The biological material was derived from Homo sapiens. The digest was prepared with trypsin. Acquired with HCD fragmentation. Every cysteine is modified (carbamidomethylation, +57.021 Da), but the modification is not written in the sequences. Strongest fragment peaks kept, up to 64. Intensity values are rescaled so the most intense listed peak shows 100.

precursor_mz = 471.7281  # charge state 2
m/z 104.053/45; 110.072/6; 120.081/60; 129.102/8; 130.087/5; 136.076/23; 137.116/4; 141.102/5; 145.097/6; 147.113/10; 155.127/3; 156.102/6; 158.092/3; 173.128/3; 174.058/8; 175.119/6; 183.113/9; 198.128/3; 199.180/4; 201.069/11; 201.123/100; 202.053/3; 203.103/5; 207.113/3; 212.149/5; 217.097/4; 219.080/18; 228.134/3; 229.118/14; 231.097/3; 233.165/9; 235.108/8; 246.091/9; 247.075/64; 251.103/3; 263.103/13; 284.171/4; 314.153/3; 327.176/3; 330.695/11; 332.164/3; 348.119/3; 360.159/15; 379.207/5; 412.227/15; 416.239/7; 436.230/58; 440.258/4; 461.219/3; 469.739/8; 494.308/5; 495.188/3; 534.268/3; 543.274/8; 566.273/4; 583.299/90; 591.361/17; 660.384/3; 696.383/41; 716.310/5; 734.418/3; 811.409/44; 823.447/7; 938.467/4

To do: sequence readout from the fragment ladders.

Converting the precursor at m/z 471.7281 (2+) to neutral mass gives 941.442 Da.

y ions read from the C-terminal end; the starting point is water plus a proton (19.018):
y1 175.119: +156.101 = R
y3 379.207: +204.088 = possibly F + G
y4 436.230: +57.023 = G
y5 583.299: +147.069 = F
y6 696.383: +113.084 = L/I
y7 811.409: +115.026 = tentatively D
Difference between MH+ and the last y ion: 131.04 = M

b series, read from the N-terminus, beginning at a proton (1.007):
b2 247.075: +246.068 = possibly D + M
b3 360.159: +113.084 = L/I

The steps fix M<gap 115.026>LFG<gap 204.088>R, where a mass stands for residues that they leave open. I and L are not distinguished.

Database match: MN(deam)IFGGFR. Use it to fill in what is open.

- N(deam): calculated 115.027, observed 115.026
- GF: calculated 204.090, observed 204.088
Calculated mass 941.443 Da; observed 941.442 Da.

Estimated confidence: 99%
Peak annotations: int(N(deam)I-CO) (201.12) | y5 (583.30) | b2 (247.08) | imm(F) (120.08) | y4 (436.23) | imm(M) (104.05) | y7 (811.41) | y6 (696.38) | a2 (219.08) | b3 (360.16) | int(N(deam)I) (229.12) | y1 (175.12) | y3 (379.21) | y5-NH3 (566.27) | y1-NH3 (158.09) | a3 (332.16)